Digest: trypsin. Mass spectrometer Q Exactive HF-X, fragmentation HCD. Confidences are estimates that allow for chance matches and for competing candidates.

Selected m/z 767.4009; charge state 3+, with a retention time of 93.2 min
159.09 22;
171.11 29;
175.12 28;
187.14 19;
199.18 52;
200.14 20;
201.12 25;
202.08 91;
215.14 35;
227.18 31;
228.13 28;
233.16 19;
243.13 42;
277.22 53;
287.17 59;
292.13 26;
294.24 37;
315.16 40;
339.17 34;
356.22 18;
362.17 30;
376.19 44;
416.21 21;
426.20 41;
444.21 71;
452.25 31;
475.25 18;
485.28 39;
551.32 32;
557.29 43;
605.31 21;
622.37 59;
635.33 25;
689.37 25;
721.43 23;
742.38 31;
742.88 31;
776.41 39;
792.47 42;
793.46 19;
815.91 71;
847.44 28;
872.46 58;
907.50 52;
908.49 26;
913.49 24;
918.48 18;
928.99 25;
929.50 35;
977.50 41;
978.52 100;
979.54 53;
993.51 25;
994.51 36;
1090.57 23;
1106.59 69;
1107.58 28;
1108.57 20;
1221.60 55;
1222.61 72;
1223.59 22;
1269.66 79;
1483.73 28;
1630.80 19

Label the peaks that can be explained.
551.32	y4+
622.37	y5+
721.43	y6+
792.47	y7+
907.50	y8+
978.52	y9+
1106.59	y10+
1269.66	y11+
635.33	y11++
1483.73	y13+
742.38	y13++
1630.80	y14+
815.91	y14++
872.46	y15++
928.99	y16++
993.51	y17++
202.08	b3+
315.16	b4+
444.21	b5+
557.29	b6+
426.20	b5-H2O+
287.17	a4+
416.21	a5+
171.11	int. GL
199.18	int. II-CO
215.14	int. LE-CO
227.18	int. II
228.13	int. GGL
243.13	int. LE
292.13	int. YQ
356.22	int. LEI
362.17	int. FDV
376.19	int. IFD
475.25	int. IFDV
742.88	y13++ 13C
929.50	y16++ 13C

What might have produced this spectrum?
SGGLEIIFDVYQADAVATFRK
Est. probability: 99%